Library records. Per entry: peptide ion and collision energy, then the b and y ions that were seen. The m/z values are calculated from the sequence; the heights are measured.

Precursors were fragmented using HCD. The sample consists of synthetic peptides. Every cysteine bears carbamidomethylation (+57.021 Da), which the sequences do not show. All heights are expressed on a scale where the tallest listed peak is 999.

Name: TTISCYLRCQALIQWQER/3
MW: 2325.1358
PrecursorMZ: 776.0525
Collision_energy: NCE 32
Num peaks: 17
175.119 100 y1
203.103 340 b2
304.162 80 y2
432.220 40 y3
618.299 260 y4
642.297 30 b10++
677.816 40 b11++
744.380 180 y11++
746.358 410 y5
800.922 80 y12++
859.442 370 y6
882.454 150 y13++
962.469 310 y14++
972.526 220 y7
1005.985 999 y15++
1043.563 90 y8
1062.527 480 y16++

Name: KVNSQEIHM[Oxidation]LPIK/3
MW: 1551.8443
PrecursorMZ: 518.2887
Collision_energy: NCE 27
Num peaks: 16
147.113 545 y1
357.250 182 y3
377.718 182 y6++
434.260 272 y7++
468.749 182 b8++
542.266 272 b9++
598.808 545 b10++
606.326 182 y10++
617.369 272 y5
647.335 182 b11++
663.348 999 y11++
686.347 363 b6
703.877 363 b12++
712.882 818 y12++
754.428 363 y6
799.431 182 b7

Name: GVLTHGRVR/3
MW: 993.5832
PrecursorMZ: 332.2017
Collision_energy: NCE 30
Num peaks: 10
157.097 70 b2
175.119 130 y1
244.159 30 y4++
274.187 30 y2
312.688 350 y5++
363.212 609 y6++
410.743 140 b8++
419.754 999 y7++
487.310 80 y4
624.369 50 y5

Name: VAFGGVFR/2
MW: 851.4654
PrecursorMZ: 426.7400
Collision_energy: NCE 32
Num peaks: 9
171.113 260 b2
175.119 180 y1
322.187 50 y2
341.687 20 y6++
421.256 30 y3
478.277 210 y4
535.299 899 y5
682.367 999 y6
753.404 500 y7

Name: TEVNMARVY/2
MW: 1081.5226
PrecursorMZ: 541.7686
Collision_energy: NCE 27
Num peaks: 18
182.081 110 y1
231.098 869 b2
281.150 40 y2
330.166 100 b3
377.189 10 y6++
401.697 50 b7++
426.723 40 y7++
437.251 90 y3
444.209 40 b4
451.232 20 b8++
508.288 310 y4
575.249 20 b5
639.328 270 y5
753.371 879 y6
802.388 60 b7
852.440 999 y7
901.456 50 b8
981.482 40 y8

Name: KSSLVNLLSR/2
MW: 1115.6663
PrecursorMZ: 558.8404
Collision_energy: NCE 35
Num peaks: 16
175.119 146 y1
216.134 157 b2
262.151 90 y2
303.166 34 b3
375.235 112 y3
416.250 56 b4
488.319 123 y4
515.319 56 b5
602.362 449 y5
629.362 11 b6
701.430 438 y6
742.446 22 b7
814.515 191 y7
855.530 22 b8
901.547 629 y8
988.579 999 y9

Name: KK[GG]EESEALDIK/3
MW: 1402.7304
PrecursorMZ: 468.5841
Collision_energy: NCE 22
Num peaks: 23
147.113 110 y1
244.658 40 y4++
260.197 999 y2
280.176 60 y5++
315.166 70 b4++
358.682 130 b5++
371.240 30 b2
375.224 110 y3
388.213 80 y7++
423.204 270 b6++
458.722 320 b7++
488.308 270 y4
515.264 130 b8++
559.345 599 y5
572.778 919 b9++
629.325 120 b4
638.325 20 y10++
688.388 170 y6
716.357 80 b5
775.420 130 y7
845.400 90 b6
916.437 90 b7
1144.548 20 b9

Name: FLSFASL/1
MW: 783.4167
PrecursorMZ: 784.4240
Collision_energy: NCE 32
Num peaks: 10
132.102 67 y1
219.134 459 y2
261.160 999 b2
290.171 203 y3
348.192 851 b3
437.239 54 y4
495.260 27 b4
524.271 40 y5
566.297 122 b5
653.329 40 b6